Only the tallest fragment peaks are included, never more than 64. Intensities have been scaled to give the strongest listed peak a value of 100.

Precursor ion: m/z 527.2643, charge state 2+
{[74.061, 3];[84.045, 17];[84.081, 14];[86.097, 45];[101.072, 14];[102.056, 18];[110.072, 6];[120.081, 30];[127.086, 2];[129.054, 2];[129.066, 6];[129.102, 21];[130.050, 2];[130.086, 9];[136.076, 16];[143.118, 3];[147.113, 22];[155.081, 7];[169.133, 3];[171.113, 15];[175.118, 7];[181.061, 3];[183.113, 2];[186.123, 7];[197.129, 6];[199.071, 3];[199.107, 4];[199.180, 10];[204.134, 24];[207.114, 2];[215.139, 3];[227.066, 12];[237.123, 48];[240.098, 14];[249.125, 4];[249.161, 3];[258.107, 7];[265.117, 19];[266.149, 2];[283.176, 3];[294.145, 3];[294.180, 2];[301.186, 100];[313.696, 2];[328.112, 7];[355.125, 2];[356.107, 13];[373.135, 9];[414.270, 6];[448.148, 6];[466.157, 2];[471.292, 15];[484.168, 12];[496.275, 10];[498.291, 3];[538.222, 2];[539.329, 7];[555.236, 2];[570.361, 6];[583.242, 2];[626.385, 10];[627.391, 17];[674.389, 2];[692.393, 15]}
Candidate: [-17.0265]-QDEQVGLPGK 99%
Elemental formula: C45H72N12O17
Mass error: +0.2 ppm
Intensity explained: 62%
Bonds covered: 8 of 9
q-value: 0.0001
Ions assigned:
{[74.061, 3] ?;[84.045, 17] a1;[84.081, 14] imm K-NH3;[86.097, 45] imm L/I;[101.072, 14] imm Q;[102.056, 18] imm E;[110.072, 6] ?;[120.081, 30] ?;[127.086, 2] int(PG-CO);[129.054, 2] ?;[129.066, 6] ?;[129.102, 21] y1-H2O;[130.050, 2] ?;[130.086, 9] y1-NH3;[136.076, 16] ?;[143.118, 3] int(GL-CO);[147.113, 22] y1;[155.081, 7] int(PG);[169.133, 3] ?;[171.113, 15] int(GL);[175.118, 7] ?;[181.061, 3] ?;[183.113, 2] ?;[186.123, 7] y2-H2O;[197.129, 6] ?;[199.071, 3] a2;[199.107, 4] ?;[199.180, 10] ?;[204.134, 24] y2;[207.114, 2] ?;[215.139, 3] ?;[227.066, 12] b2;[237.123, 48] ?;[240.098, 14] int(EQ-H2O);[249.125, 4] ?;[249.161, 3] ?;[258.107, 7] int(EQ);[265.117, 19] ?;[266.149, 2] ?;[283.176, 3] y3-H2O;[294.145, 3] ?;[294.180, 2] ?;[301.186, 100] y3;[313.696, 2] ?;[328.112, 7] a3;[355.125, 2] int(DEQ-H2O);[356.107, 13] b3;[373.135, 9] int(DEQ);[414.270, 6] y4;[448.148, 6] ?;[466.157, 2] b4-H2O;[471.292, 15] y5;[484.168, 12] b4;[496.275, 10] ?;[498.291, 3] ?;[538.222, 2] ?;[539.329, 7] ?;[555.236, 2] ?;[570.361, 6] y6;[583.242, 2] ?;[626.385, 10] ?;[627.391, 17] ?;[674.389, 2] ?;[692.393, 15] ?}

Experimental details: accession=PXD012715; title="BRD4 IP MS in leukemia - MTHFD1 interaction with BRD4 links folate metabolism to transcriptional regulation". In terms of species, the sample is from Homo sapiens. Experimental condition: material: nuclear extract of leukemia cells; treatment: anti-BRD4 pull-down; extract: BRD4 immunopurification, on-bead digest. Digestion was done with trypsin. Instrument and fragmentation method: Q Exactive, HCD.